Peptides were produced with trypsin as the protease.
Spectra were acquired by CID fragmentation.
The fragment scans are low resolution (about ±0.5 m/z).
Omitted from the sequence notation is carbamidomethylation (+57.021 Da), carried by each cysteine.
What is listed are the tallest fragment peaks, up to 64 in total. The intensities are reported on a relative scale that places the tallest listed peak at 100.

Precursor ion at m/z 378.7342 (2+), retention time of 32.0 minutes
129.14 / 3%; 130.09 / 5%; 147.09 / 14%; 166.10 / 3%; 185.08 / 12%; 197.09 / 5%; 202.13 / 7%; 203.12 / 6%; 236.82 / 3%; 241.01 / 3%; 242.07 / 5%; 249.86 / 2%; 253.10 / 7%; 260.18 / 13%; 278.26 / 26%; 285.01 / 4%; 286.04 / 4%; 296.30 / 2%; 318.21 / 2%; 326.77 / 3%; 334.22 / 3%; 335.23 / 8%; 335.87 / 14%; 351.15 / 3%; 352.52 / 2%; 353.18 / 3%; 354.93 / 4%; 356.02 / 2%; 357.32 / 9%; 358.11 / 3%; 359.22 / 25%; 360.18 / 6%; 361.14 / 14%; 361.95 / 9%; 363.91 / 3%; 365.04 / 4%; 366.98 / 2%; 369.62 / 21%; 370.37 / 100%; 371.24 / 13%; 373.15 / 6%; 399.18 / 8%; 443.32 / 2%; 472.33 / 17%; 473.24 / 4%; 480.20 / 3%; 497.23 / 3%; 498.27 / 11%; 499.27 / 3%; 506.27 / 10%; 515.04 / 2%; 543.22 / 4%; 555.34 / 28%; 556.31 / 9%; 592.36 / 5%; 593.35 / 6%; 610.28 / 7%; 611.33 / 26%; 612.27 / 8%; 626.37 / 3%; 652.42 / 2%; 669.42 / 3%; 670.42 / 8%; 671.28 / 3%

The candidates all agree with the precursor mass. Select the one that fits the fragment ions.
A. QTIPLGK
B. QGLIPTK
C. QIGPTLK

Answer C: QIGPTLK.

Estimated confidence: 85%
Peak labels: 130.09: y1-NH3 | 147.09: y1 | 260.18: y2 | 361.14: y3 | 369.62: precursor-H2O^2+ | 480.20: b5-NH3 | 498.27: y5-NH3 | 499.27: y5-NH3 13C | 592.36: b6-H2O | 593.35: b6-NH3 | 611.33: y6-NH3 | 612.27: y6-NH3 13C